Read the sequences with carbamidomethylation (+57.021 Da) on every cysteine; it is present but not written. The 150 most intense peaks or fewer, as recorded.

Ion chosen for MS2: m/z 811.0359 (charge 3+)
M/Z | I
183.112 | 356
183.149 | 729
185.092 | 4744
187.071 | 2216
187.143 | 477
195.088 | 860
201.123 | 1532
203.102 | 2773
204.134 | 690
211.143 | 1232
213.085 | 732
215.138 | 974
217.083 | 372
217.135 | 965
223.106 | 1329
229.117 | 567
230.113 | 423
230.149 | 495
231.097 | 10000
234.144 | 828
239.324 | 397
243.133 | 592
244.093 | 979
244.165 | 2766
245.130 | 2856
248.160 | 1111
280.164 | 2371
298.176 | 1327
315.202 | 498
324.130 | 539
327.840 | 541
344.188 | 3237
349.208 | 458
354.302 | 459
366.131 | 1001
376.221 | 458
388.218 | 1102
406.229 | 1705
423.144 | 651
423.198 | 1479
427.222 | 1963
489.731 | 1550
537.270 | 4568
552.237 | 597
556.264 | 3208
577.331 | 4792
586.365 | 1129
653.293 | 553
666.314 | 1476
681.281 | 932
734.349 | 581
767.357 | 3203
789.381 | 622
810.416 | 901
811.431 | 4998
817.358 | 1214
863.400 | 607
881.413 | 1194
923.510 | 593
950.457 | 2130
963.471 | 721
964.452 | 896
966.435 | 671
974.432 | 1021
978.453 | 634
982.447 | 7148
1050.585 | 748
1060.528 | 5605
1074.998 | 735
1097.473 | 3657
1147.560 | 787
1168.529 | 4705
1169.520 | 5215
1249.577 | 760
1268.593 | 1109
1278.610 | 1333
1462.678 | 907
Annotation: 248.160 [y2+], 349.208 [y3+], 406.229 [y4+], 537.270 [y5+], 666.314 [y6+], 767.357 [y7+], 982.447 [y10+], 1097.473 [y11+], 974.432 [y19++], 187.071 [b2+], 230.149 [y2-H2O+], 388.218 [y4-H2O+], 1249.577 [y13-H2O+], 244.093 [internal ADG], 280.164 [internal PSL-H2O], 298.176 [internal PSL], 324.130 [internal EGH], 423.198 [internal VEGH], 556.264 [internal PSLEE]
Candidate: DAPSLEEVEGHVADGSATEMGTTK - probable
Modified residues: none | Calculated monoisotopic mass: 2430.0857 Da | Precursor error: +0.1 ppm | Share of listed intensity explained: 30% | Backbone bonds with an ion: 10 of 23 | Source protein: Condensin complex subunit 2 (NCAPH, Q15003) | Precursor neutral mass: 2430.086 Da | Stretches of unproven order: D1-A2, P3-L5, E6-A13, G15-A17, T23-K24

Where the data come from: The sample was obtained from Homo sapiens. The digest was prepared with trypsin. Acquisition was done on Q Exactive. Note that fragments of known charge are reported as if singly charged.